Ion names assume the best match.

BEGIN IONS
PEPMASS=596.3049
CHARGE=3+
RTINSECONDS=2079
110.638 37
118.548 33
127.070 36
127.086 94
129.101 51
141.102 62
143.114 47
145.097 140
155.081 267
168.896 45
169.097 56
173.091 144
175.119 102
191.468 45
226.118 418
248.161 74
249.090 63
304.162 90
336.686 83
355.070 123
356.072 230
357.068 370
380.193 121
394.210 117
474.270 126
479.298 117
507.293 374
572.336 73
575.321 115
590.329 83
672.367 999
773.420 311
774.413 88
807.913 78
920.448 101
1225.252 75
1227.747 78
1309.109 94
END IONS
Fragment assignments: 672.367 -> y6; 226.118 -> internal PGA; 507.293 -> internal PGAPAL; 773.420 -> y7; 155.081 -> b2-H2O; 173.091 -> b2; 145.097 -> a2; 474.270 -> y4; 380.193 -> b5-H2O; 394.210 -> internal PGAPA; 575.321 -> y5; 175.119 -> y1; 920.448 -> y8; 304.162 -> y2; 336.686 -> y6 2+; 807.913 -> y16 2+; 249.090 -> internal M[+15.9949]T; 141.102 -> internal AP-CO; 169.097 -> internal AP
Top hit: ATPGAPALTSM[+15.9949]TPTAVER [good, 90%]
PTMs: oxidation on M11; Elemental formula: C75H127N21O27S; Theoretical neutral mass: 1785.8931 Da; Precursor neutral mass: 1785.893 Da

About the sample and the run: Sample organism: Homo sapiens. Proteolysis was carried out with trypsin. Peptide fragmentation: HCD.